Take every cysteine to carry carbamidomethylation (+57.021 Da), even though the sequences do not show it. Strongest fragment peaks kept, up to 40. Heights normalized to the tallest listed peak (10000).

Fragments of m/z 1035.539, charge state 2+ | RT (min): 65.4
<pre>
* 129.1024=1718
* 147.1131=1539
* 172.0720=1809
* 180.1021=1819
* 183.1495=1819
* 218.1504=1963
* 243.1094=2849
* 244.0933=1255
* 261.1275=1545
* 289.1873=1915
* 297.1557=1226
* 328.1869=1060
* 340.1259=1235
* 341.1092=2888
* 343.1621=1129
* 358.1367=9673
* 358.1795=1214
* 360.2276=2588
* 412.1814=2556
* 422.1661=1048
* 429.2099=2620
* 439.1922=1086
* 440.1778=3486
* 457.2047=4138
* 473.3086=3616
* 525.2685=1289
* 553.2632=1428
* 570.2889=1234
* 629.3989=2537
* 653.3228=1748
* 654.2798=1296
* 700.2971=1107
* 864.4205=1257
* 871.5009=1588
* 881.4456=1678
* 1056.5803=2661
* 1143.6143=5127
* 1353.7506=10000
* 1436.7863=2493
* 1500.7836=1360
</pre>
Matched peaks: 129.1024 -> y1-H2O+; 147.1131 -> y1+; 172.0720 -> b2+; 218.1504 -> y2+; 243.1094 -> b3+; 244.0933 -> internal GAD; 261.1275 -> internal IM(+15.99); 289.1873 -> y3+; 328.1869 -> internal DVI; 340.1259 -> b4-H2O+; 341.1092 -> b4-NH3+; 343.1621 -> internal GADV; 358.1367 -> b4+; 358.1795 -> internal IM(+15.99)P; 360.2276 -> y4+; 429.2099 -> a5+; 439.1922 -> b5-H2O+; 440.1778 -> b5-NH3+; 457.2047 -> b5+; 473.3086 -> y5+; 553.2632 -> b6-NH3+; 570.2889 -> b6+; 629.3989 -> y7+; 653.3228 -> b7-CH4SO+; 700.2971 -> b7-NH3+; 871.5009 -> y9+; 1056.5803 -> y12+; 1143.6143 -> y13+; 1353.7506 -> y15+; 1436.7863 -> y16-CH4SO+; 1500.7836 -> y16+
Top candidate: NGADVIM(+15.99)PISGGANQGVLAAAK [99%]
Calculated mass: 2069.0575 Da
Intensity explained: 85%
Cleavages seen: 15 of 21
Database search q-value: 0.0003
Source protein: Lipoprotein, putative (TDE_0951, Q73P48)
Order not shown by the fragments: N1-G2, P8-I9, G11-A13, N14-Q15, G16-V17

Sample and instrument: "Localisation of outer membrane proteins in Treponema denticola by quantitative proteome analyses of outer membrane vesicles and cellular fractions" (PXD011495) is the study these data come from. Source organism: Treponema denticola ATCC 35405. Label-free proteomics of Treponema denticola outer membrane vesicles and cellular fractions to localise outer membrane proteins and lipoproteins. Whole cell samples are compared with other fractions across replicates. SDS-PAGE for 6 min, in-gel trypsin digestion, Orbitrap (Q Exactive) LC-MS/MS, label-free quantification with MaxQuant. The sample: strain: ATCC 35405. Proteolytic enzyme: trypsin. Instrument: Q Exactive, HCD.